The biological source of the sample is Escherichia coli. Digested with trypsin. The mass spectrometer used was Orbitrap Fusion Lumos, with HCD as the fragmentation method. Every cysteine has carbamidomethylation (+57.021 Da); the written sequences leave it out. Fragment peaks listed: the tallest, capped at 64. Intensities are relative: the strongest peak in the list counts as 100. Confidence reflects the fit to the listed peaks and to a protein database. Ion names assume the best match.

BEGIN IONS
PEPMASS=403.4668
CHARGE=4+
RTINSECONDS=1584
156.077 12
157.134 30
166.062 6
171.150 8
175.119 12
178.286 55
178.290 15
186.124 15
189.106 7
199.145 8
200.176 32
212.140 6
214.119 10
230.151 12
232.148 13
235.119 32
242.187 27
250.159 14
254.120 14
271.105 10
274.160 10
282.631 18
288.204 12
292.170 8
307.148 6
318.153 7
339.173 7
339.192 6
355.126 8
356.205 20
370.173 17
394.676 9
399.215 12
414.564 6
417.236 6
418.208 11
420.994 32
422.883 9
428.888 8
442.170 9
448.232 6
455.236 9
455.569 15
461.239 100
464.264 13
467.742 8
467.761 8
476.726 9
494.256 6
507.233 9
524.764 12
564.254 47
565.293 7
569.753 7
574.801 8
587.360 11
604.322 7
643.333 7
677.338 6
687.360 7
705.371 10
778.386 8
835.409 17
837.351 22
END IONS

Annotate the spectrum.
| m/z | ion |
|---|---|
| 156.077 | y1 +H |
| 271.105 | y2 +D |
| 370.173 | y3 +V |
| 507.233 | y4 +H |
| 254.120 | y4^2+ |
| 564.254 | y5 +G |
| 282.631 | y5^2+ |
| 677.338 | y6 +I |
| 339.173 | y6^2+ |
| 778.386 | y7 +T |
| 835.409 | y8 +G |
| 418.208 | y8^2+ |
| 467.742 | y9^2+ +V |
| 524.764 | y10^2+ +N |
| 428.888 | y12^3+ +HV |
| 461.239 | y13^3+ +P |
| 230.151 | b2 +TK |
| 464.264 | b4 +PH |
| 339.192 | b6^2+ +VN |
| 417.236 | b8^2+ +VG |
| 467.761 | b9^2+ +T |
| 414.564 | b12^3+ +IGH |
| 565.293 | y11-18^2+ |
| 212.140 | b2-18 |
| 399.215 | precursor-17^4+ |
| 186.124 | int. VN-28 |
| 214.119 | int. VN |
| 235.119 | int. PH |
| 448.232 | int. PHVN |
| 604.322 | int. PHVNVG |

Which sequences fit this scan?
TKPHVNVGTIGHVDH
Certainty: 99%
Lower-ranked matches: nothing close

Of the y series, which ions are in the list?
y1, y2, y3, y4, y5, y6, y7, y8, y9, y10, y12 and y13.